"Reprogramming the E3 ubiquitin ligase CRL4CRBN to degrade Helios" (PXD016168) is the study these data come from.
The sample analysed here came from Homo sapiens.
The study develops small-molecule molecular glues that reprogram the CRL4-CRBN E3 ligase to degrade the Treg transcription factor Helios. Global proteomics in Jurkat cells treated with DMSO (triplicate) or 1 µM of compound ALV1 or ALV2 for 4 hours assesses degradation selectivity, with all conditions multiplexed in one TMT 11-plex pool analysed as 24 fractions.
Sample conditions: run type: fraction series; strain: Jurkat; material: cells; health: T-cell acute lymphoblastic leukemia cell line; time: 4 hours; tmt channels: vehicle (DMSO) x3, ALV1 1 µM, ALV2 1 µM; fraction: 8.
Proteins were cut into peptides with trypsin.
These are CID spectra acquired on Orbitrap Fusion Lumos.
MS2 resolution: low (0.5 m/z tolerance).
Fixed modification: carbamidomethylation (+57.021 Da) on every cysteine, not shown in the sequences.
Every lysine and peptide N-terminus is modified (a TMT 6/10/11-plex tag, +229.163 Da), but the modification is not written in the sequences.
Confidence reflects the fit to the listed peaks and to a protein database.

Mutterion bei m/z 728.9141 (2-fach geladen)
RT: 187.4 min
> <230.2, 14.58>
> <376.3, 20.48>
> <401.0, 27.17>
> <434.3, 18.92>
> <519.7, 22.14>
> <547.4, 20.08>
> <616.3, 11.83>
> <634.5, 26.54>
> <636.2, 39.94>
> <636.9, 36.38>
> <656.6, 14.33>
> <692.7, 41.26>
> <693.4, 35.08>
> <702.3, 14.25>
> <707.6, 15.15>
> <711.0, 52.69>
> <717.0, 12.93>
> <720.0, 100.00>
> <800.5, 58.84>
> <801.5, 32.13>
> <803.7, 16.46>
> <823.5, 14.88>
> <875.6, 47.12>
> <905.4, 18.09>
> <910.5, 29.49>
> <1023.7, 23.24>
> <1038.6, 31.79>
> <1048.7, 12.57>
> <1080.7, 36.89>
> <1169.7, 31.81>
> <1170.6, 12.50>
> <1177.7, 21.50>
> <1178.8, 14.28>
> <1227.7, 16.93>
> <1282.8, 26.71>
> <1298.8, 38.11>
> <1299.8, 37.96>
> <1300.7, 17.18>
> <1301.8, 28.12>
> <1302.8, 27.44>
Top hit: GFLSLQYMIR, 99%
Modifications: only the fixed ones; Molecular formula: C65[13C]4H110N15[15N]O16S; Precursor error: +1.7 ppm; Share of listed intensity explained: 37%; Backbone bonds with an ion: 7 of 9; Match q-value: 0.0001; Source protein: Cell cycle checkpoint protein RAD1 (RAD1, O60671); Protein positions: 249-258; Taxon: Homo sapiens; Precursor neutral mass: 1455.814 Da
Assignments:
> <230.2, 14.58> [unknown]
> <376.3, 20.48> [unknown]
> <401.0, 27.17> [unknown]
> <434.3, 18.92> [b_2]
> <519.7, 22.14> [unknown]
> <547.4, 20.08> [b_3]
> <616.3, 11.83> [b_4-H2O]
> <634.5, 26.54> [b_4]
> <636.2, 39.94> [unknown]
> <636.9, 36.38> [unknown]
> <656.6, 14.33> [unknown]
> <692.7, 41.26> [unknown]
> <693.4, 35.08> [y_5-NH3]
> <702.3, 14.25> [unknown]
> <707.6, 15.15> [unknown]
> <711.0, 52.69> [unknown]
> <717.0, 12.93> [unknown]
> <720.0, 100.00> [precursor-H2O(2+)]
> <800.5, 58.84> [unknown]
> <801.5, 32.13> [unknown]
> <803.7, 16.46> [unknown]
> <823.5, 14.88> [y_6]
> <875.6, 47.12> [b_6]
> <905.4, 18.09> [unknown]
> <910.5, 29.49> [y_7]
> <1023.7, 23.24> [y_8]
> <1038.6, 31.79> [b_7]
> <1048.7, 12.57> [unknown]
> <1080.7, 36.89> [unknown]
> <1169.7, 31.81> [b_8]
> <1170.6, 12.50> [unknown]
> <1177.7, 21.50> [unknown]
> <1178.8, 14.28> [unknown]
> <1227.7, 16.93> [unknown]
> <1282.8, 26.71> [b_9]
> <1298.8, 38.11> [unknown]
> <1299.8, 37.96> [unknown]
> <1300.7, 17.18> [unknown]
> <1301.8, 28.12> [unknown]
> <1302.8, 27.44> [unknown]